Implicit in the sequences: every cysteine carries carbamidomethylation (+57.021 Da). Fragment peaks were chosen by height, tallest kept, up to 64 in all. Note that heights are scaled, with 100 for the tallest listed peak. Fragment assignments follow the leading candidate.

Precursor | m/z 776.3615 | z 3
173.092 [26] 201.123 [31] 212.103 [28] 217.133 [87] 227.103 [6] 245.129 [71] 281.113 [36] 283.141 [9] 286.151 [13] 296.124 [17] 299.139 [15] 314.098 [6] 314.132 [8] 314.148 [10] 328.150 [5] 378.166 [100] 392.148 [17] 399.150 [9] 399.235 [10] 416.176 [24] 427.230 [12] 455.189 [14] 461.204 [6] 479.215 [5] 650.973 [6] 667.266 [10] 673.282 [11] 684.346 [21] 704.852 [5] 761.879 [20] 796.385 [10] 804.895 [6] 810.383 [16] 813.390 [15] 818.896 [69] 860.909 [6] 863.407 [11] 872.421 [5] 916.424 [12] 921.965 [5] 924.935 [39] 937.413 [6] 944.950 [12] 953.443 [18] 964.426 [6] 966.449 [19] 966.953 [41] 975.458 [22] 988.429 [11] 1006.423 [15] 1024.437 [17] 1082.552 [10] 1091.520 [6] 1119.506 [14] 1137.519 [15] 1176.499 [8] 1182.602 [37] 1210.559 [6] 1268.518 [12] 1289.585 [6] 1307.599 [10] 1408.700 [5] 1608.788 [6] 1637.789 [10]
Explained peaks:
- y2 +FD, 281.11
- y3 +P, 378.17
- y4 +T, 479.22
- b5, 314.15
- b6 +L, 427.23
- b12, 1182.60
- b14 +PE, 1408.70
- b14^2, 704.85
- b15^2 +N, 761.88
- b16^2 +N, 818.90
- b18^2 +PD, 924.94
- b19^2 +T, 975.46
- y4-H2O, 461.20
- y6-H2O, 673.28
- b16-NH3^2, 810.38
- b18-NH3^2, 916.42
- b19-H2O^2, 966.45
- b19-NH3^2, 966.95
- a5, 286.15
- a6, 399.24
- int. NP, 212.10
- int. PF-CO, 217.13
- int. PE, 227.10
- int. PF, 245.13
- int. DTP-H2O, 296.12
- int. DTP, 314.13
- int. TPE, 328.15
- int. PENN, 455.19
- int. PENNPD, 667.27
Matches: {"GAGGALFVHRDTPENNPDTPFD": "90%"}
Modified residues: none
Molecular formula: C101H147N29O35
Calculated monoisotopic mass: 2326.0614 Da
Intensity explained: 64%
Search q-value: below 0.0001
Source protein: NADH dehydrogenase [ubiquinone] flavoprotein 2, mitochondrial (Ndufv2, Q9D6J6)
Location: 32-53
Organism: Mus musculus
Order not shown by the fragments: G1-A5, F7-T12, P13-E14, P17-D18, F21-D22

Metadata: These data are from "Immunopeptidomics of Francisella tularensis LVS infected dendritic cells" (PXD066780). Data were acquired on peptides that had not been treated with a protease. The mass spectrometer was Q Exactive.